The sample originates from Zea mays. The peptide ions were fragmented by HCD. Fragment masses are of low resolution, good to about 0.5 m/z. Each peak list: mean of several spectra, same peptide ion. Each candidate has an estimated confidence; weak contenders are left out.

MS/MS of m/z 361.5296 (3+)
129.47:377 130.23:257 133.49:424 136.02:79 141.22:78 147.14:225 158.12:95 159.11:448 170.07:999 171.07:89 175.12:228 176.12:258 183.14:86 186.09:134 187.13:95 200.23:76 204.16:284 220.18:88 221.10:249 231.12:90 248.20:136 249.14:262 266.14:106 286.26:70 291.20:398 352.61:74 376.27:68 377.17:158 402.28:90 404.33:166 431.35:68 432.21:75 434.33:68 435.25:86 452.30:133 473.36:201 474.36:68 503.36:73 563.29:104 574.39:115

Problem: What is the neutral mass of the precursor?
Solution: M = (m/z − 1.00728) × 3 = 1081.567 Da.

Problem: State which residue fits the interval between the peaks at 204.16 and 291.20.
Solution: The difference is 87.04, which corresponds to serine (S), residue mass 87.03.

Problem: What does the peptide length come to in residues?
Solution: Number of residues: 9.

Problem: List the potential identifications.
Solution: WQHQVISGK, 99%

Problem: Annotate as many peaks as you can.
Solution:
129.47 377 ?
130.23 257 ?
133.49 424 ?
136.02 79 ?
141.22 78 ?
147.14 225 y1
158.12 95 ?
159.11 448 imm(W)
170.07 999 ?
171.07 89 ?
175.12 228 ?
176.12 258 ?
183.14 86 ?
186.09 134 ?
187.13 95 ?
200.23 76 ?
204.16 284 y2
220.18 88 ?
221.10 249 ?
231.12 90 ?
248.20 136 ?
249.14 262 ?
266.14 106 ?
286.26 70 ?
291.20 398 y3
352.61 74 ?
376.27 68 ?
377.17 158 ?
402.28 90 ?
404.33 166 y4
431.35 68 b7-H2O++
432.21 75 ?
434.33 68 ?
435.25 86 b3-NH3
452.30 133 b3
473.36 201 ?
474.36 68 ?
503.36 73 y5
563.29 104 ?
574.39 115 ?

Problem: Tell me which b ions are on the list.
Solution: b3.

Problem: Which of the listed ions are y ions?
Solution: y1, y2, y3, y4 and y5.

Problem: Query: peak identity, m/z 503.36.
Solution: What appears at m/z 503.36 is y5, namely the last 5 residues (VISGK), charge 1+.